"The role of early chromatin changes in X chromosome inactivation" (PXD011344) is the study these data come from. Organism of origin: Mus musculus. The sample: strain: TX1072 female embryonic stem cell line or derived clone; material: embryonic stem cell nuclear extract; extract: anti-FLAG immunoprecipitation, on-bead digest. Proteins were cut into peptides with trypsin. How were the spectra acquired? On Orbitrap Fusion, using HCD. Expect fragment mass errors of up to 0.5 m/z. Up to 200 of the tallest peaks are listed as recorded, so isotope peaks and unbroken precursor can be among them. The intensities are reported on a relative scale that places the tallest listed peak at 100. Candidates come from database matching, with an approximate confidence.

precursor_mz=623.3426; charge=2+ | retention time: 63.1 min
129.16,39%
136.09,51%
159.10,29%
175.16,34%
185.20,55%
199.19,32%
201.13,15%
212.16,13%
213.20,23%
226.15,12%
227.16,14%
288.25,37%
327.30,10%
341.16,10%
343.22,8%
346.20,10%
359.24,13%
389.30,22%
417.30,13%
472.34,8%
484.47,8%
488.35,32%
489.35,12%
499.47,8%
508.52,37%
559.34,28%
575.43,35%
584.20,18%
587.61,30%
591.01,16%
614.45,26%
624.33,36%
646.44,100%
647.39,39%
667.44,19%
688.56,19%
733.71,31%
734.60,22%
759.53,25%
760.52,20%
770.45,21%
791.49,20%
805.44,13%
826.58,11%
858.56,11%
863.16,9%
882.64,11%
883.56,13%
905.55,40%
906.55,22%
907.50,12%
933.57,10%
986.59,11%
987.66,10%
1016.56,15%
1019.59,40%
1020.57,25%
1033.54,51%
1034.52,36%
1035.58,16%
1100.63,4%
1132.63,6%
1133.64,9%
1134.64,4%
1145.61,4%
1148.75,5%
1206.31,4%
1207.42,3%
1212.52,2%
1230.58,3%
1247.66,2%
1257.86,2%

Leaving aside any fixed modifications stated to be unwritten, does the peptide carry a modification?
No, nothing to report.

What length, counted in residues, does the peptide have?
Residue count: 10.

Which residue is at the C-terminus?
The residue is arginine (R).

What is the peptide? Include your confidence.
1) LVQNCLWTLR	0.99

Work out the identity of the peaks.
159.10 immonium W, 175.16 y1, 185.20 a2, 213.20 b2, 288.25 y2, 341.16 b3, 389.30 y3, 575.43 y4, 614.45 prec-18^2+, 688.56 y5, 791.49 y6, 905.55 y7, 906.55 y7 isotope, 1016.56 y8-17, 1033.54 y8, 1034.52 y8 isotope, 1132.63 y9

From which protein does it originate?
Junction plakoglobin (Jup, Q02257), residues 368 to 377 (not unique: other genes encoding it, 1).

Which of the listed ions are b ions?
b2 and b3.

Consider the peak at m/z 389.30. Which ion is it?
It is y3 at m/z 389.30: the last 3 residues (TLR), charge 1+.